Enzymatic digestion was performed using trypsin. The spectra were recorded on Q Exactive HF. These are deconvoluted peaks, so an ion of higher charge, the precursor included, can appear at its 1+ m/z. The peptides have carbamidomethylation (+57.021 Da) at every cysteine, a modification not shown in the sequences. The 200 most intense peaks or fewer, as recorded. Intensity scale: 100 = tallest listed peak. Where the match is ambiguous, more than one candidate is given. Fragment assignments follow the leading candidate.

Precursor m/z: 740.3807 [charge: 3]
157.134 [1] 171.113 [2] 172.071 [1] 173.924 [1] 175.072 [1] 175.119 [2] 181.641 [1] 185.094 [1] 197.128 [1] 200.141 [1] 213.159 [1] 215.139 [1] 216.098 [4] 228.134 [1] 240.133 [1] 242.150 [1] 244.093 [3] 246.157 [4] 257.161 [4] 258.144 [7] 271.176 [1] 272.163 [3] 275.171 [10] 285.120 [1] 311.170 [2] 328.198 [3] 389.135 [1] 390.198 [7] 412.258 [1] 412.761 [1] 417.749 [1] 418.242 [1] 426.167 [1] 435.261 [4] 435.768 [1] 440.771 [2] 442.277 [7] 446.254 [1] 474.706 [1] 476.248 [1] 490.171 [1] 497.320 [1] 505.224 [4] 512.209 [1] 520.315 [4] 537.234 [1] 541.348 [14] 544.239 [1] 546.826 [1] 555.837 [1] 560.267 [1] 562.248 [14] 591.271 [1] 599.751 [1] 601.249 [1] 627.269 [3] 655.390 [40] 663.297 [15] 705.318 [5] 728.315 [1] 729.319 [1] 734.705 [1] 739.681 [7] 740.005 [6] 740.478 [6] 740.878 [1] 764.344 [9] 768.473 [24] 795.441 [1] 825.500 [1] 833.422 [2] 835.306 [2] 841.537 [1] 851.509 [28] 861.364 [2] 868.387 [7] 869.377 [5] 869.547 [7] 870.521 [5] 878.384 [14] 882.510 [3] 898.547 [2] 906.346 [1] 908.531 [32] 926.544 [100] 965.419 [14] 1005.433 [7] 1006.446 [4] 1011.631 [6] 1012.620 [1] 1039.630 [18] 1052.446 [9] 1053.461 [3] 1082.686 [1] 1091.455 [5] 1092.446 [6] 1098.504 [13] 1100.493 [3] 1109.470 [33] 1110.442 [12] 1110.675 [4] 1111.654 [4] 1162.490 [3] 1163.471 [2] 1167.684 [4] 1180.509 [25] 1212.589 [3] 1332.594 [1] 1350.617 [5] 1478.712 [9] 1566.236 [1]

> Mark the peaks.
275.171 = y2 +QK, 390.198 = y3 +D, 505.224 = y4 +D, 562.248 = y5 +G, 663.297 = y6 +T, 764.344 = y7 +T, 878.384 = y8 +N, 965.419 = y9 +S, 1052.446 = y10 +S, 1109.470 = y11 +G, 1180.509 = y12 +A, 1350.617 = y14 +GL, 442.277 = b4, 541.348 = b5 +V, 271.176 = b5²⁺, 655.390 = b6 +N, 328.198 = b6²⁺, 768.473 = b7 +L, 435.261 = b8²⁺ +T, 926.544 = b9 +G, 1039.630 = b10 +L, 520.315 = b10²⁺, 1110.675 = b11 +A, 555.837 = b11²⁺, 1167.684 = b12 +G, 257.161 = y2-H2O, 258.144 = y2-NH3, 544.239 = y5-H2O, 861.364 = y8-NH3, 474.706 = y9-NH3²⁺, 1091.455 = y11-H2O, 1092.446 = y11-NH3, 1162.490 = y12-H2O, 1163.471 = y12-NH3, 1332.594 = y14-H2O, 851.509 = b8-H2O, 908.531 = b9-H2O, 546.826 = b11-H2O²⁺, 740.478 = a7, 898.547 = a9, 1011.631 = a10, 734.705 = precursor-NH3³⁺, 171.113 = internal GL, 175.072 = internal SS, 197.128 = internal TL-H2O, 200.141 = internal NL-CO, 213.159 = internal LV, 215.139 = internal TL, 216.098 = internal NT, 228.134 = internal NL, 242.150 = internal GLA, 244.093 = internal DQ, 272.163 = internal LTG

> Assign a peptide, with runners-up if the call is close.
- RATLVNLTGLAGSSNTTGDDQK: 99%

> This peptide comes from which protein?
Fructose-1,6-bisphosphatase (BJF96_g3034, A0A2J8F4M6), residues 61 to 82.